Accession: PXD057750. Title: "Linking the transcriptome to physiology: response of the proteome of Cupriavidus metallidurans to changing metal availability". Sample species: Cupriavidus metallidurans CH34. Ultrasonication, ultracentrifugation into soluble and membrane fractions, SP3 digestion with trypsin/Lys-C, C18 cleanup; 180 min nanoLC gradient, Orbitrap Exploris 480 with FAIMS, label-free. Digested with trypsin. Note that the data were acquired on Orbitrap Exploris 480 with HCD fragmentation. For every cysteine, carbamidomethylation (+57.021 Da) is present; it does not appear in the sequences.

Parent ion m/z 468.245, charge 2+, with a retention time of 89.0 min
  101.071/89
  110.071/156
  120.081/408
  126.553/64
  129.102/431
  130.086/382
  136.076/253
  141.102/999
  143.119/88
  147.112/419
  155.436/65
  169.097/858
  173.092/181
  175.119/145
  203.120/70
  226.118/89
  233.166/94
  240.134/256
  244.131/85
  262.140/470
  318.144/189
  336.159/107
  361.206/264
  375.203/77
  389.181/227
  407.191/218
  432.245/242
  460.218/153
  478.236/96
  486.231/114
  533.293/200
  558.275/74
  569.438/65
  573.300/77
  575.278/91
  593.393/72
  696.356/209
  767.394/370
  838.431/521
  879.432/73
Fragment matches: y1 +K (147.11) | y2 +D (262.14) | y3 +V (361.21) | y4 +A (432.25) | y5 +T (533.29) | y6 +Y (696.36) | y7 +A (767.39) | y8 +A (838.43) | b2 +PA (169.10) | b3 +A (240.13) | b6 +YTA (575.28) | y1-H2O (129.10) | y1-NH3 (130.09) | y2-H2O (244.13) | b5-H2O (486.23) | a2 (141.10) | int(TA) (173.09) | int(AAYT) (407.19) | imm. Y (136.08)
Ranking:
1) PAAYTAVDK: secure, 99%
Mods: none | Molecular formula: C42H66N10O14 | Matched intensity: 73% | Bonds covered: 8 of 8 | From protein: dTDP-4-dehydrorhamnose reductase (rfbD, Q1LJR9) | Protein's organism: Cupriavidus metallidurans | Precursor neutral mass: 934.475 Da | Termini: one end was not made by the enzyme | Residues the ladder does not order: none